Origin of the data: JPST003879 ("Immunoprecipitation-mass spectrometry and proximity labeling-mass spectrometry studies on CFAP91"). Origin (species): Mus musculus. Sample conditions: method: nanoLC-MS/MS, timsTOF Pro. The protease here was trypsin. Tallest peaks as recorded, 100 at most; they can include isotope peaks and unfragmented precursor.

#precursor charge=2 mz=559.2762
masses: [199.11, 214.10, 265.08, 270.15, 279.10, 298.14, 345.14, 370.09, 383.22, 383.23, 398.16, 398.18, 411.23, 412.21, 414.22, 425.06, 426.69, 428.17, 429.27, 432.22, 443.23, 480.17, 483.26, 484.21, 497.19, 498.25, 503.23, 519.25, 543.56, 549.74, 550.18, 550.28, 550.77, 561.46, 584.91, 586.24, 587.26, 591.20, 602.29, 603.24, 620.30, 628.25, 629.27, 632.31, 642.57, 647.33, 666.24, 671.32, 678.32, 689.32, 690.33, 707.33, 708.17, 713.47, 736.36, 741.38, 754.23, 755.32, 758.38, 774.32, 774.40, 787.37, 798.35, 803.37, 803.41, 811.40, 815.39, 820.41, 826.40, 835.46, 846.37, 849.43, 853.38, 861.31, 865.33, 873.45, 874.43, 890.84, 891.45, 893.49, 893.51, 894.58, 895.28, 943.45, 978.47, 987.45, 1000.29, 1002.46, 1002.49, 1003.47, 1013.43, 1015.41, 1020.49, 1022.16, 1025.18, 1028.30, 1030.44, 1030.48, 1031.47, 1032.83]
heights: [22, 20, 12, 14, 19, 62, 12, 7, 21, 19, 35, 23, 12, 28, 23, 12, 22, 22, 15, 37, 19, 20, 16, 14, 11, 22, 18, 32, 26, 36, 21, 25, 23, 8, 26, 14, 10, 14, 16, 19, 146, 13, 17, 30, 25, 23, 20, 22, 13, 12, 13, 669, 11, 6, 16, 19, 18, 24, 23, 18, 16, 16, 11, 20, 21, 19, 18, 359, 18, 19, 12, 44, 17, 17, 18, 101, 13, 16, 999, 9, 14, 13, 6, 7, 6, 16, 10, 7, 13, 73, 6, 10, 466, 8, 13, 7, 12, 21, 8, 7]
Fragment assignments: 432.22 -> y3, 519.25 -> y4, 620.30 -> y5, 707.33 -> y6, 820.41 -> y7, 891.45 -> y8, 1020.49 -> y9, 298.14 -> b3, 411.23 -> b4, 498.25 -> b5, 943.45 -> b9, 602.29 -> y5-H2O, 689.32 -> y6-H2O, 873.45 -> y8-H2O, 874.43 -> y8-NH3, 1002.49 -> y9-H2O, 1003.47 -> y9-NH3, 199.11 -> a2, 270.15 -> a3, 550.28 -> prec-H2O^2, 345.14 -> int. SQE, 550.77 -> prec-H2O^2 isotope
Match: PEALSTSQER
Confidence in the match: very high
Modifications: none | Calculated mass: 1116.5411 Da | Mass error: -2.9 ppm | Intensity explained: 70% | Bonds covered: 8 of 9